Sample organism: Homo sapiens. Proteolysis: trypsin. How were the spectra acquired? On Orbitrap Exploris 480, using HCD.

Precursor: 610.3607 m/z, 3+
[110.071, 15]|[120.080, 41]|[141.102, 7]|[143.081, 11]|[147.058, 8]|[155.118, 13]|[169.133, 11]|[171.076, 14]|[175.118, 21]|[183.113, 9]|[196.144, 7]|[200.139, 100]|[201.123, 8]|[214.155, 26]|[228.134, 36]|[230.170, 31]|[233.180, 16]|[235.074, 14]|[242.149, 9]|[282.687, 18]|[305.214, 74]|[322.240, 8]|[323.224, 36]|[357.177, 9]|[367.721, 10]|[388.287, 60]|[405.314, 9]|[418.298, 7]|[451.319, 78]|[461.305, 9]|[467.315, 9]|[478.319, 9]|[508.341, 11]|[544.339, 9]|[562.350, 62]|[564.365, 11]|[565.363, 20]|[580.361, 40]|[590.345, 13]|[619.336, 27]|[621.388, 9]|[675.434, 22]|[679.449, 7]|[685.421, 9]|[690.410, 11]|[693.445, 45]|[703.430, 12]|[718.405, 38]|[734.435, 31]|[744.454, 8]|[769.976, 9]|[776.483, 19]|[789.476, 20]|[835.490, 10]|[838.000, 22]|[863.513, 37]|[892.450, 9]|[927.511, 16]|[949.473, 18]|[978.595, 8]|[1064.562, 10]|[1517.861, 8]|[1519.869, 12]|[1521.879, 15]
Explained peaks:
m/z 200.139: a2
m/z 228.134: b2
m/z 305.214: tag ion
m/z 357.177: b3
m/z 451.319: y1
m/z 562.350: y2-H2O
m/z 580.361: y2
m/z 675.434: y3-H2O
m/z 693.445: y3
m/z 776.483: y4-CH4SO
m/z 789.476: b4
m/z 863.513: y5-CH4SO
m/z 927.511: y5
Match: NIEK[+304.2071]ISM[+15.9949]LEK[+304.2071]
Estimated probability: 0.99
Other contenders: none
PTMs: a TMTpro tag on K4, oxidation on M7 and a TMTpro tag on K10
Molecular formula: C68[13C]14H143N15[15N]4O24S
Calculated mass: 1828.0625 Da
Precursor mass error: -1.2 ppm
Matched intensity: 42%
Bonds covered: 7 of 9
Taxon: Homo sapiens